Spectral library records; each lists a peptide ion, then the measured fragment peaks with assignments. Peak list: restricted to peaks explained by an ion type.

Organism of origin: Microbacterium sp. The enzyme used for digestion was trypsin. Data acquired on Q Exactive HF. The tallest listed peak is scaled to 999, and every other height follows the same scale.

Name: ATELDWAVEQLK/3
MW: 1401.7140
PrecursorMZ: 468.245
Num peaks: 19
101.071 312 Q immonium
102.055 156 E immonium
129.103 87 y1-H2O
130.086 84 y1-NH3
145.097 437 a2
147.113 379 y1
155.081 146 b2-H2O
159.092 999 W immonium
173.092 340 b2
229.118 103 int LD
231.098 140 int TE
240.098 104 int EQ-H2O
258.109 125 int EQ
260.198 247 y2
284.125 118 b3-H2O
357.179 139 int VEQ
517.298 650 y4
616.368 608 y5
687.406 267 y6
Confidence in the match: 0.90
Other contenders: ATEIDWAVEQLK 0.05